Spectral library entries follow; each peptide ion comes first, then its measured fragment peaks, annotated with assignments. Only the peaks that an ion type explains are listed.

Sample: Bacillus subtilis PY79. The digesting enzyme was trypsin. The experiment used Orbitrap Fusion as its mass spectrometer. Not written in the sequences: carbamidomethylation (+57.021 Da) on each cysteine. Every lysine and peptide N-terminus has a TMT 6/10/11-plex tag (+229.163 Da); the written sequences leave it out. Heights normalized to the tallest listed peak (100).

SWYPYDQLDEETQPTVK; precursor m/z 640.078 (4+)
101.07 5 Imm-Q
102.06 3 Imm-E
136.08 9 Imm-Y
171.11 4 int(PT-28)
181.10 2 int(PT-18)
199.11 3 int(PT)
217.08 5 int(DE-28)
229.12 2 int(LD)
230.17 17 cleaved tag
233.13 9 int(YP-28)
241.08 3 int(EE-18)
242.15 2 int(QL)
244.09 8 int(DQ)
245.08 9 int(DE)
259.09 2 int(EE)
261.12 4 int(YP)
317.20 12 b1
357.18 2 int(DQL)
374.12 4 int(DEE)
376.15 15 int(PYD)
376.28 41 y1
475.29 9 a2
475.35 27 y2
485.27 3 b2-18
503.28 39 b2
504.21 7 int(PYDQ)
558.38 3 y3-18
576.39 21 y3
617.30 4 int(PYDQL)
638.35 38 a3
655.44 11 y4-18
666.35 100 b3
673.45 82 y4
732.32 4 int(PYDQLD)
763.40 5 b4
784.48 5 y5-17
898.47 5 a5
902.55 3 y6
926.46 11 b5
1041.49 23 b6
1169.55 12 b7
Posterior probability: 99%